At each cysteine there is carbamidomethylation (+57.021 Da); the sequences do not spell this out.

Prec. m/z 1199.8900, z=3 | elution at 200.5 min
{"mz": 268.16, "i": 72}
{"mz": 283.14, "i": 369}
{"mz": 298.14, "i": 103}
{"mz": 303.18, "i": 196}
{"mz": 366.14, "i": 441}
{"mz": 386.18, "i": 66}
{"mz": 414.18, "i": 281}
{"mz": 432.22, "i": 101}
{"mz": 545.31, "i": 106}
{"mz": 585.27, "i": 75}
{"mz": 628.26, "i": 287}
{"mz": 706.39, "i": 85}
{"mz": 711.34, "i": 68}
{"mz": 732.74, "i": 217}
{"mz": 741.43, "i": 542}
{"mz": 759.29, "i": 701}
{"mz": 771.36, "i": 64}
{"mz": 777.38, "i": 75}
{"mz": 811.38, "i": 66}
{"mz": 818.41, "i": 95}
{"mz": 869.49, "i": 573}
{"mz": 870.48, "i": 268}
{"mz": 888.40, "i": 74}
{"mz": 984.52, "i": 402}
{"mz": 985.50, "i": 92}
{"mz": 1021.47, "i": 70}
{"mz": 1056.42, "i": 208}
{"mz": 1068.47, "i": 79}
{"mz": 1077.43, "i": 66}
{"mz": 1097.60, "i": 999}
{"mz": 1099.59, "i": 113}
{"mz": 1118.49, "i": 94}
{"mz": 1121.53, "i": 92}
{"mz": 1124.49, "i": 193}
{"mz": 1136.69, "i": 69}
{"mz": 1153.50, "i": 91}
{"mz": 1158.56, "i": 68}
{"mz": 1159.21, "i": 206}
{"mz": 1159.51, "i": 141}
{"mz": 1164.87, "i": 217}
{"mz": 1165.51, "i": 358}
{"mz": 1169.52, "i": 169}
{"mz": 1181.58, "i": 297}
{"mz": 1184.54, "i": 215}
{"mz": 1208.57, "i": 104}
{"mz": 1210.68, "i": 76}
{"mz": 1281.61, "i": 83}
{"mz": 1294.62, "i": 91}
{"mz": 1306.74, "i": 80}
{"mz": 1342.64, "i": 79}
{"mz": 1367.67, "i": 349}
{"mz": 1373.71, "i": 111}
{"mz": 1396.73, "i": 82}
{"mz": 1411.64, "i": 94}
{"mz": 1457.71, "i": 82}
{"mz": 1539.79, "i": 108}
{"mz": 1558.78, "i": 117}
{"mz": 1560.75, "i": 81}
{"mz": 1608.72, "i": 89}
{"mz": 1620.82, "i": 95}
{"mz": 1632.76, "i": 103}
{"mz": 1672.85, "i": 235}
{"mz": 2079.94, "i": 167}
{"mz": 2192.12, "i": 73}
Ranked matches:
- [Acetyl]-MPGQTEDPAELMLENYDTM[Oxidation]YLLDQPVLEQR	possible, 55%
- [Acetyl]-MPGQTEDPAELM[Oxidation]LENYDTMYLLDQPVLEQR	unlikely, 25%
- [Acetyl]-M[Oxidation]PGQTEDPAELMLENYDTMYLLDQPVLEQR	unlikely, 10%
Protein match: Ribosomal biogenesis protein LAS1L (LAS1L, Q9Y4W2)
Measured neutral mass: 3596.648 Da
Annotation under the best match: y9 = 1097.60 | y7 = 869.49 | y6 = 741.43 | y8 = 984.52 | int. PGQ = 283.14 | int. PGQTED = 628.26 | y14-CH4SO = 1672.85 | y2 = 303.18 | y4 = 545.31 | int. PAE = 298.14 | y3 = 432.22 | y10 = 1210.68

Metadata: Taxonomy: Homo sapiens. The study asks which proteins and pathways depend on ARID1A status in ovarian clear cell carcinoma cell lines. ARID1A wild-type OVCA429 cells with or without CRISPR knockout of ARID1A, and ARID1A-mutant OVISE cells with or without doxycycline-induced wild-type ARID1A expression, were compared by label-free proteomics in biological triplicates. Recorded for this sample: strain: OVISE; material: cultured cells; genotype: ARID1A mutant with tet-inducible wild-type ARID1A; treatment: vehicle (DMSO); time: 96 h; medium: RPMI 1640 with 10% fetal calf serum. Protease: trypsin. Acquired with HCD fragmentation.